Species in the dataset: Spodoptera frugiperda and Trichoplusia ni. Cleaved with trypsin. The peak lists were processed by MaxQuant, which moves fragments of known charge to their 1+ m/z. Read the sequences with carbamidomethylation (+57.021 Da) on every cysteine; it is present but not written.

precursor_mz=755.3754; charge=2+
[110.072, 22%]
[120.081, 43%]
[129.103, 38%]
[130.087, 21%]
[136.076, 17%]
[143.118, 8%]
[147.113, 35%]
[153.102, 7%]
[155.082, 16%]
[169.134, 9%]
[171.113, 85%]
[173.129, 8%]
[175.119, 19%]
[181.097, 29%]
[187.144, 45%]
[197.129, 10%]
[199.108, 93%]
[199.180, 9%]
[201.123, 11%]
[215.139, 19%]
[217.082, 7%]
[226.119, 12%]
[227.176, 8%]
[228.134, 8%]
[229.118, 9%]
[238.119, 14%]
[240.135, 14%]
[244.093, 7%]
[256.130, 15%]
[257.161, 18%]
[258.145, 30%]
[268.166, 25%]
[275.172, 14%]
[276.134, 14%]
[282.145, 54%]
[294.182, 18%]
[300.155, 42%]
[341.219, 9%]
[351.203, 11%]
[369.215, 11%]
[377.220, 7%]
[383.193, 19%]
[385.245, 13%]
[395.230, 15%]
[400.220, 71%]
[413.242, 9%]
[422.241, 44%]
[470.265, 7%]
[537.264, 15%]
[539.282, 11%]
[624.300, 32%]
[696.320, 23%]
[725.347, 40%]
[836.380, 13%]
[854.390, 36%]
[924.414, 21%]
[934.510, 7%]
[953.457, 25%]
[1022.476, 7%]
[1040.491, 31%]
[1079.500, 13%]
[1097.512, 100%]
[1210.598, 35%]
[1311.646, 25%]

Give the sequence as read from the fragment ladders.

Taking the precursor at m/z 755.3754 with its charge of 2+, we get a neutral mass of 1508.736 Da.

y ions, from the C-terminus, starting at water plus a proton (19.018):
y1 147.113: +128.095 = K
y2 275.172: +128.059 = Q
y3 422.241: +147.069 = F
y4 537.264: +115.023 = D
y5 624.300: +87.036 = S
y6 725.347: +101.047 = T
y7 854.390: +129.043 = E
y8 953.457: +99.067 = V
y9 1040.491: +87.034 = S
y10 1097.512: +57.021 = G
y11 1210.598: +113.086 = L/I
y12 1311.646: +101.048 = T
From the end of the y ladder to the whole peptide (MH+): 198.10 = a gap that could be P + T

In the b series, reading runs from the N-terminus and begins at a proton (1.007):
b2 199.108: +198.101 = a gap that could be P + T
b3 300.155: +101.047 = T
b4 413.242: +113.087 = L/I
b5 470.265: +57.023 = G

That gives [gap 198.101]TLGSVETSDFQK; these steps do not settle the rest. Read L as L or I.

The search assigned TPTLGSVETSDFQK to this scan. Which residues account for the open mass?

Gap 198.101 -> TP (198.100)
Calculated mass 1508.736 Da; observed 1508.736 Da.

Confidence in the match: 0.99
Peak annotations:
- immonium F, 120.081
- y1-H2O+, 129.103
- y1-NH3+, 130.087
- y1+, 147.113
- a2+, 171.113
- b2-H2O+, 181.097
- internal-TL-CO, 187.144
- internal-TL-H2O, 197.129
- b2+, 199.108
- internal-VE-CO, 201.123
- internal-TL, 215.139
- internal-VE, 229.118
- y2-H2O+, 257.161
- y2-NH3+, 258.145
- y2+, 275.172
- internal-FQ, 276.134
- b3-H2O+, 282.145
- b3+, 300.155
- internal-PTLG, 369.215
- a4+, 385.245
- b4-H2O+, 395.230
- b4+, 413.242
- y3+, 422.241
- b5+, 470.265
- y4+, 537.264
- b6-H2O+, 539.282
- y5+, 624.300
- y6+, 725.347
- y7-H2O+, 836.380
- y7+, 854.390
- y8+, 953.457
- y9-H2O+, 1022.476
- y9+, 1040.491
- y10-H2O+, 1079.500
- y10+, 1097.512
- y11+, 1210.598
- y12+, 1311.646